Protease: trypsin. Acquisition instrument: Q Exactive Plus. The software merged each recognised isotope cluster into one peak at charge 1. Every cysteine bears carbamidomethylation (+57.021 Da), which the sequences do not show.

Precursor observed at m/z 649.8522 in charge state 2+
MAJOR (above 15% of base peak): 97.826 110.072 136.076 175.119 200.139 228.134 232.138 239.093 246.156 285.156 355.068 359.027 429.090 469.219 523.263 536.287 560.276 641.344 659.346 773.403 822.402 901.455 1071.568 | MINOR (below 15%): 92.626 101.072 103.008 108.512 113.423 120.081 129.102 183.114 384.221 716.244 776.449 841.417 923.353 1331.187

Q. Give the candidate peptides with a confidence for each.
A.
* NLGIQHLYQGR	99%

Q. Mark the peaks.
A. 175.12: y1+ | 232.14: y2+ | 523.26: y4+ | 773.40: y6+ | 901.46: y7+ | 1071.57: y9+ | 536.29: y9++ | 228.13: b2+ | 285.16: b3+ | 776.45: b7+ | 200.14: a2+ | 641.34: p-NH3++ | 101.07: Imm-Q | 110.07: Imm-H | 136.08: Imm-Y

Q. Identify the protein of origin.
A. 3-deoxy-D-manno-octulosonate 8-phosphate phosphatase KdsC (ALP65_01220, A0A080VU42), residues 80 to 90 (not unique: other genes encoding it, 3).

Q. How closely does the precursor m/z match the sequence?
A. The computed m/z is 649.8518; the error is therefore +0.6 ppm.